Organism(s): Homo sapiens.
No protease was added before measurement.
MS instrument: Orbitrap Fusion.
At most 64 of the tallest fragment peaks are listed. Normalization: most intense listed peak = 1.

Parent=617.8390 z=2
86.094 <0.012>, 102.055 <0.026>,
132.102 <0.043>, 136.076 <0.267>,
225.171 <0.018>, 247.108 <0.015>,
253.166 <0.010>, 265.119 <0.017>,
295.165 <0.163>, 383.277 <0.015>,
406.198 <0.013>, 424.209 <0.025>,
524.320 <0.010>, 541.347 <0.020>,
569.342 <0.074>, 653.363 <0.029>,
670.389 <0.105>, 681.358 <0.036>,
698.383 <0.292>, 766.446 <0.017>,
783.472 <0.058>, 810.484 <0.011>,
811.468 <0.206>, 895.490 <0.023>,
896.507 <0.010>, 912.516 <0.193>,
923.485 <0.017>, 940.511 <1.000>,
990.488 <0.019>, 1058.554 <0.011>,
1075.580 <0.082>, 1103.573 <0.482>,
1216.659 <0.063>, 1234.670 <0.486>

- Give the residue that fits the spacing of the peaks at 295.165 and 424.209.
  The residue matching the gap of 129.044 is glutamate (E), residue mass 129.043.

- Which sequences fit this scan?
  RLLGEEIEYL [confident]

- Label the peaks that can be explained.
  102.055 immonium E, 132.102 y1, 136.076 immonium Y, 253.166 b2-NH3, 295.165 y2, 383.277 b3, 406.198 y3-H2O, 424.209 y3, 541.347 a5, 569.342 b5, 670.389 a6, 681.358 b6-NH3, 698.383 b6, 783.472 a7, 811.468 b7, 912.516 a8, 923.485 b8-NH3, 940.511 b8, 1075.580 a9, 1103.573 b9, 1234.670 p

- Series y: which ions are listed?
  y1, y2 and y3.